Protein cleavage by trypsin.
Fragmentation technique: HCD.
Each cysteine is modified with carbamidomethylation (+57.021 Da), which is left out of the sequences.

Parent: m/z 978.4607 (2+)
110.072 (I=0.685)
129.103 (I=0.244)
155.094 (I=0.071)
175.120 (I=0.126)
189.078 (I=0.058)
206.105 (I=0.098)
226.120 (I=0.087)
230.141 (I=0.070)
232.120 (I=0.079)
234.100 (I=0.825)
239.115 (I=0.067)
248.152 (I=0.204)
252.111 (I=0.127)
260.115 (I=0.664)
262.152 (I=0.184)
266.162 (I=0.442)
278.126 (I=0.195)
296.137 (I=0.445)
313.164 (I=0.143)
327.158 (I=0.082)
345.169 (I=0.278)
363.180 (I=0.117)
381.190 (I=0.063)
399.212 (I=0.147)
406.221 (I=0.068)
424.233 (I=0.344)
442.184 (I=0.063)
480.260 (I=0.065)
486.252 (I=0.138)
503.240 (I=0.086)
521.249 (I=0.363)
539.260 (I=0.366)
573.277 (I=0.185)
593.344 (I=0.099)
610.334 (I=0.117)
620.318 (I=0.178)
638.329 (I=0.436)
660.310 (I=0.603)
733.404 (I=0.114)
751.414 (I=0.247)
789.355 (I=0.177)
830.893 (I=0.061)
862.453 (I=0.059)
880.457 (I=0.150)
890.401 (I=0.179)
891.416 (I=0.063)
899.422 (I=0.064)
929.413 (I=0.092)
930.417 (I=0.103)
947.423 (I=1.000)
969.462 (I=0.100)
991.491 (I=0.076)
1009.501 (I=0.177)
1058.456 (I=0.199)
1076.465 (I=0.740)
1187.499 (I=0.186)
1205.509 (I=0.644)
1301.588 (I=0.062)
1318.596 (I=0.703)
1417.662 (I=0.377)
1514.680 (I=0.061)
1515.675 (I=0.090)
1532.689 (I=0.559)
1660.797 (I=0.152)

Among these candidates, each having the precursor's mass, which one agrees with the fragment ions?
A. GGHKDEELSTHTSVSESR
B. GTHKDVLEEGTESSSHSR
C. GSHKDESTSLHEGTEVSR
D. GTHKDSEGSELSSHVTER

Candidate B: GTHKDVLEEGTESSSHSR.

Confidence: 0.99
Ions assigned: Imm-H (110.072), y1+ (175.120), int(TH) (239.115), y2+ (262.152), int(HK) (266.162), b3-H2O+ (278.126), b3+ (296.137), int(HKD) (381.190), y3+ (399.212), b4-H2O+ (406.221), b4+ (424.233), int(HKDV) (480.260), b5-H2O+ (521.249), b5+ (539.260), y5+ (573.277), a6+ (610.334), b6-H2O+ (620.318), b6+ (638.329), y6+ (660.310), b7-H2O+ (733.404), b7+ (751.414), y7+ (789.355), y15++ (830.893), b8-H2O+ (862.453), b8+ (880.457), y8+ (890.401), y16++ (899.422), y9-H2O+ (929.413), y9-H2O+ isotope (930.417), y9+ (947.423), precursor-H2O++ (969.462), b9-H2O+ (991.491), b9+ (1009.501), y10-H2O+ (1058.456), y10+ (1076.465), y11-H2O+ (1187.499), y11+ (1205.509), y12+ (1318.596), y13+ (1417.662), y14-H2O+ (1514.680), y14-NH3+ (1515.675), y14+ (1532.689), y15+ (1660.797)